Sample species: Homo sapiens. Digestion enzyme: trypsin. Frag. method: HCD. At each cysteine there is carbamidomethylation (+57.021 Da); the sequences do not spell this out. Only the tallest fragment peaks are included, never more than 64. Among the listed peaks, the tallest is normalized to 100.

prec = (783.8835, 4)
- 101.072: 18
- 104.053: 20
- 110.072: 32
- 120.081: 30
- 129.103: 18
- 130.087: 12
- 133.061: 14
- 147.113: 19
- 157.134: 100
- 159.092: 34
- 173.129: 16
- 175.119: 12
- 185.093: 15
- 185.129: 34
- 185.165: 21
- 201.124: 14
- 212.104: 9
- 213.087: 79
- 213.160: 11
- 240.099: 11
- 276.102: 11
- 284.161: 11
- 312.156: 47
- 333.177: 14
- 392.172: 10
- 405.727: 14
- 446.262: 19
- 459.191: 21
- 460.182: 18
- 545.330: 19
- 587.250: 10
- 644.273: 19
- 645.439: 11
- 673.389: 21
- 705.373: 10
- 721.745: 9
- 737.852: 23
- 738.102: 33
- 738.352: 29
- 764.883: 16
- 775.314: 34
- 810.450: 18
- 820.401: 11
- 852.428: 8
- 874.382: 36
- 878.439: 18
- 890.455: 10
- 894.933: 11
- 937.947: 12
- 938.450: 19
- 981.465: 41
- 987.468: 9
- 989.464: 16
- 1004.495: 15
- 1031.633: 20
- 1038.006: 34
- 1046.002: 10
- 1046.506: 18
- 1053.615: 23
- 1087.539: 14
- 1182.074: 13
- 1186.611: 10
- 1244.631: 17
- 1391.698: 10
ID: ALPDVMQGM[Oxidation]VLSSMQHFSEAFHQVLGEK (confidence 60%) / ALPDVM[Oxidation]QGMVLSSMQHFSEAFHQVLGEK (confidence 40%)
Too few site-determining ions to place the modification firmly.
Species: Homo sapiens | Measured neutral mass: 3131.505 Da
Peak identities, taking the likeliest candidate: 147.113 y1; 333.177 y3; 446.262 y4; 545.330 y5; 673.389 y6; 810.450 y7; 405.727 y7^2; 1244.631 y11; 1391.698 y12; 764.883 y13^2; 937.947 y16^2; 981.465 y17^2; 1038.006 y18^2; 1087.539 y19^2; 737.852 y26^4; 185.129 b2; 129.103 y1-H2O; 130.087 y1-NH3; 820.401 y14-NH3^2; 738.352 b7-NH3; 157.134 a2; 173.129 internal LS-CO; 185.093 internal PD-CO; 185.165 internal VL-CO; 201.124 internal LS; 213.087 internal PD; 213.160 internal VL; 312.156 internal PDV; 101.072 immonium Q; 104.053 immonium M; 110.072 immonium H; 120.081 immonium F; 738.102 y26^4 isotope; 938.450 y16^2 isotope